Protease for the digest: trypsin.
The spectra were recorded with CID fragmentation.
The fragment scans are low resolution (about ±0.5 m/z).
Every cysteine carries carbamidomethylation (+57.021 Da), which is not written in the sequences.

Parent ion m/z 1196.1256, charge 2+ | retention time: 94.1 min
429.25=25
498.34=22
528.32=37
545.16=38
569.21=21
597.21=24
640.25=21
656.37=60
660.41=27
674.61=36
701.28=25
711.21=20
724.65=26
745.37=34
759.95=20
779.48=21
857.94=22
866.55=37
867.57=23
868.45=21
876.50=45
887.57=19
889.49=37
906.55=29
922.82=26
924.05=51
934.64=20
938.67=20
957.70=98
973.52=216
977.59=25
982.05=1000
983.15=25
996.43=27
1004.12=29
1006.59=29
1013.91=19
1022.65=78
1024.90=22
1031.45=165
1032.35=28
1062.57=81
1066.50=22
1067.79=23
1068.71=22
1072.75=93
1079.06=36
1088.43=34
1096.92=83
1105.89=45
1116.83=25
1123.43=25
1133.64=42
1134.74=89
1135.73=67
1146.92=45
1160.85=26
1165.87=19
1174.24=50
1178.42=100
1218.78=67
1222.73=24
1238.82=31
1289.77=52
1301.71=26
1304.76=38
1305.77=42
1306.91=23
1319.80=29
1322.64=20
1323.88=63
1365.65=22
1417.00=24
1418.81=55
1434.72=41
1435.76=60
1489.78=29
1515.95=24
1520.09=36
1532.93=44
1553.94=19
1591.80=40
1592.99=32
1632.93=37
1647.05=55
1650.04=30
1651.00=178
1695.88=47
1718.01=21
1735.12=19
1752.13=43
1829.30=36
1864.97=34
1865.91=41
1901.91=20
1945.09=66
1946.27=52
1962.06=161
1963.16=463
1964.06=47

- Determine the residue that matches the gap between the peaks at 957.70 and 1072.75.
  The residue mass of aspartate (D) is 115.03, which matches the gap of 115.05.

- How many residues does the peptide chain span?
  21 residues.

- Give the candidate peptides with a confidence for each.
  VVMVPNTPTEK[Label:13C(6)15N(2)]DDVIAENYLK[Label:13C(6)15N(2)]
Probability correct: 99%

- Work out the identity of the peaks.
  674.61 -> y_5; 724.65 -> b_7-NH3; 957.70 -> y_8; 982.05 -> y_17++; 1031.45 -> y_18++; 1062.57 -> b_19++; 1068.71 -> b_10; 1072.75 -> y_9; 1096.92 -> y_19++; 1301.71 -> b_12-H2O; 1305.77 -> y_11-H2O; 1319.80 -> b_12; 1323.88 -> y_11; 1515.95 -> b_14-H2O; 1553.94 -> y_13; 1632.93 -> y_14-H2O; 1647.05 -> b_15; 1651.00 -> y_14; 1718.01 -> b_16; 1752.13 -> y_15; 1945.09 -> y_17-H2O; 1946.27 -> y_17-H2O iso1; 1963.16 -> y_17; 1964.06 -> y_17 iso1

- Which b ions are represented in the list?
  b10, b12, b15, b16 and b19.

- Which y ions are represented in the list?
  y5, y8, y9, y11, y13, y14, y15, y17, y18 and y19.